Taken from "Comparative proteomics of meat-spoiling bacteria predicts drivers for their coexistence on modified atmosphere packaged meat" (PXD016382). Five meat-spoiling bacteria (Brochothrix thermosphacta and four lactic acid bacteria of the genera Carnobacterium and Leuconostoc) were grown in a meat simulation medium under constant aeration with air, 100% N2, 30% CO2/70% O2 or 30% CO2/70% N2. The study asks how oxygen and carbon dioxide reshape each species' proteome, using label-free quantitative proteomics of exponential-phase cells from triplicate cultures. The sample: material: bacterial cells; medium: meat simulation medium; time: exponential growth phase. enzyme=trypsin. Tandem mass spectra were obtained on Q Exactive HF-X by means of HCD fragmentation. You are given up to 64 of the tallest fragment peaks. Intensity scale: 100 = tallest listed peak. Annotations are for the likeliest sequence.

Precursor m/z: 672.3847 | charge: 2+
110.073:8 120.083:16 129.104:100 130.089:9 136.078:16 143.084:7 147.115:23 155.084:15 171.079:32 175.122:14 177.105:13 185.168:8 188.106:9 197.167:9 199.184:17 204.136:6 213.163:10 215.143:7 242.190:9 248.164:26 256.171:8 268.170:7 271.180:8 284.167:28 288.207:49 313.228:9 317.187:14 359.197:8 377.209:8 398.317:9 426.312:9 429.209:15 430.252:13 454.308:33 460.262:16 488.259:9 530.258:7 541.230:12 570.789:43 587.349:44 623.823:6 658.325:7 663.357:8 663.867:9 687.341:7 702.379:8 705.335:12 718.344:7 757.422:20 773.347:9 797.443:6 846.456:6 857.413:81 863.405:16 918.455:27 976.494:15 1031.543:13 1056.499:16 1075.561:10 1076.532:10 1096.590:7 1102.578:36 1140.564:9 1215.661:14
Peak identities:
147.12: y1
248.16: y2
377.21: y3
587.35: y5
702.38: y6
918.46: y8
1031.54: y9
1102.58: y10
1215.66: y11
242.19: b2
313.23: b3
426.31: b4
757.42: b7
129.10: y1-H2O
130.09: y1-NH3
359.20: y3-H2O
398.32: a4
663.87: p-NH3^2
Best hit: KLAITDDPIETK
Estimated confidence: 0.99
Runners-up: none
Mods: none
Calculated mass: 1342.7344 Da
Precursor mass error: +15.2 ppm
Share of listed intensity explained: 36%
Organism: Brochothrix thermosphacta
Observed mass: 1342.755 Da